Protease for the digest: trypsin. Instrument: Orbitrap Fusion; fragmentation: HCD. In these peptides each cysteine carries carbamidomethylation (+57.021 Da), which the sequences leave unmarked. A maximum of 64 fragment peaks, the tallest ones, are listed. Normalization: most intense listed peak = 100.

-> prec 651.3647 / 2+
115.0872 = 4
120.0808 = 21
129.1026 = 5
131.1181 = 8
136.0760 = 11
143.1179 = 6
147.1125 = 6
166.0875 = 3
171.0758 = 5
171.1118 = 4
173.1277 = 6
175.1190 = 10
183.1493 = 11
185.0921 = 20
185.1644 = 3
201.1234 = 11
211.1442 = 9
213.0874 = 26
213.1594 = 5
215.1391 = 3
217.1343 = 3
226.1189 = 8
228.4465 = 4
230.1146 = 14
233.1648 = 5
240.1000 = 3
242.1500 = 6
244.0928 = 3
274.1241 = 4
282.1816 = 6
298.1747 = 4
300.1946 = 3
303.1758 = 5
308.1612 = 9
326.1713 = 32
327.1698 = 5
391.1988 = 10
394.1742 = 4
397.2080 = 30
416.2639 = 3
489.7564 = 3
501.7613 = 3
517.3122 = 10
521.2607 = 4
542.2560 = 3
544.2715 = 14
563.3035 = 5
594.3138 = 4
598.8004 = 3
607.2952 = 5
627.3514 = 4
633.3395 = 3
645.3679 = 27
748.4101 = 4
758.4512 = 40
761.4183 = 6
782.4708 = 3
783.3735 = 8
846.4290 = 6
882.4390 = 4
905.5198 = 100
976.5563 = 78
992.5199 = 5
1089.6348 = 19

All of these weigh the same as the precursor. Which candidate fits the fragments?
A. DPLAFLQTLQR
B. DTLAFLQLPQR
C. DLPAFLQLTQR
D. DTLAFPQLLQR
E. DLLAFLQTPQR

Answer: A, DPLAFLQTLQR. A count of matched b and y ions gives 13 for A, 2 for B, 10 for C, 3 for D and 2 for E.

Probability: 0.99
Peak annotations:
175.1190 y1
303.1758 y2
416.2639 y3
517.3122 y4
645.3679 y5
758.4512 y6
905.5198 y7
976.5563 y8
1089.6348 y9
213.0874 b2
326.1713 b3
397.2080 b4
544.2715 b5
627.3514 y5-H2O
308.1612 b3-H2O
185.0921 a2
298.1747 a3
183.1493 internal PL-CO
211.1442 internal PL
215.1391 internal TL
230.1146 internal QT
242.1500 internal LQ
282.1816 internal PLA
120.0808 immonium F